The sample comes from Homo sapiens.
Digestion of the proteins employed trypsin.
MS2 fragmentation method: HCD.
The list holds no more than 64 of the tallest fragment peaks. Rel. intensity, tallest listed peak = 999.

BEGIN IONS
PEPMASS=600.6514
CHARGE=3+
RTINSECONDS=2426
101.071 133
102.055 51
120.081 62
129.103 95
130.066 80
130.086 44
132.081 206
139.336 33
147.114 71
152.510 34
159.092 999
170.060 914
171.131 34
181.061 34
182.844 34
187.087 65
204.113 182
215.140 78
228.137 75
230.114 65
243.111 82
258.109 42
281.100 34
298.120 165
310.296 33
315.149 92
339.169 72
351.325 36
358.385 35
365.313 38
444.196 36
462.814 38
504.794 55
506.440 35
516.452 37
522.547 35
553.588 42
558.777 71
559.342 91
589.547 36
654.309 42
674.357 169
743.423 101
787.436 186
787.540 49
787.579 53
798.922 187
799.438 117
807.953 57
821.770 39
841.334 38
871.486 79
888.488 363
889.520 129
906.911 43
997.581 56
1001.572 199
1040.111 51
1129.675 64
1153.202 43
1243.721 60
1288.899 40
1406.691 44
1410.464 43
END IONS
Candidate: WQELNQLTIDRQQK (confidence 0.99)
Modifications: none; Calculated mass: 1798.9326 Da; Mass error: -0.1 ppm; Share of listed intensity explained: 42%; Cleavages seen: 7 of 13
Matched peaks:
| m/z | ion |
|---|---|
| 147.114 | y1 |
| 674.357 | y5 |
| 787.436 | y6 |
| 888.488 | y7 |
| 1001.572 | y8 |
| 315.149 | b2 |
| 444.196 | b3 |
| 129.103 | y1-18 |
| 130.086 | y1-17 |
| 798.922 | y13-17^2 |
| 298.120 | b2-17 |
| 101.071 | imm(Q) |
| 102.055 | imm(E) |
| 159.092 | imm(W) |